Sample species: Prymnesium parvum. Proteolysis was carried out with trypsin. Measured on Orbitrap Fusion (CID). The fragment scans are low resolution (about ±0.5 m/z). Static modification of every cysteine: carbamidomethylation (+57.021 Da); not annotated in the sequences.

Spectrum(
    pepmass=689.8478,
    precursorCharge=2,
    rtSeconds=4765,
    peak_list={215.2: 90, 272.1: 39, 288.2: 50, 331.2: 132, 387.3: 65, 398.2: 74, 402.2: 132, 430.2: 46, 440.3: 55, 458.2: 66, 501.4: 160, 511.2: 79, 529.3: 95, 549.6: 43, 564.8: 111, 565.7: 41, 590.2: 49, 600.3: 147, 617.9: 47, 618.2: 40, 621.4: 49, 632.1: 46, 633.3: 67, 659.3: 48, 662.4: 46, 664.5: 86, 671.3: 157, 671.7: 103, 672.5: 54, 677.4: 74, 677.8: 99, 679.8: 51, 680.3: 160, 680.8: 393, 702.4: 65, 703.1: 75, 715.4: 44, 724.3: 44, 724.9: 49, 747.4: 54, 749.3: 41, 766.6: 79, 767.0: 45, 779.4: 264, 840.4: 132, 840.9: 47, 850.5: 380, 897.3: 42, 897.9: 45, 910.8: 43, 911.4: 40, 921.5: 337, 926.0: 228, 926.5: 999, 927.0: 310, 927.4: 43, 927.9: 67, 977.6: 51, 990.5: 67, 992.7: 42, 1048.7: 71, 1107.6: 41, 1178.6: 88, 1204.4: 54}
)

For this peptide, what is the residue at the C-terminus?
It is arginine (R).

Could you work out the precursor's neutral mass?
(m/z − 1.00728) × 2 = 1377.681 Da.

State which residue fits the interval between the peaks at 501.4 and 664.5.
The separation is 163.1, consistent with tyrosine (Y) at residue mass 163.1.

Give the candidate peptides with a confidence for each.
* LSADAAADYVAGVR	confident, 99%

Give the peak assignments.
331.2 → y3
402.2 → y4
501.4 → y5
664.5 → y6
779.4 → y7
850.5 → y8
921.5 → y9
992.7 → y10
1107.6 → y11
1178.6 → y12
633.3 → y13++
272.1 → b3
387.3 → b4
458.2 → b5
529.3 → b6
600.3 → b7
715.4 → b8
1048.7 → b11
440.3 → b5-H2O
511.2 → b6-H2O
430.2 → a5
680.8 → parent-H2O++

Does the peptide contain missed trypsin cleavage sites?
No, none.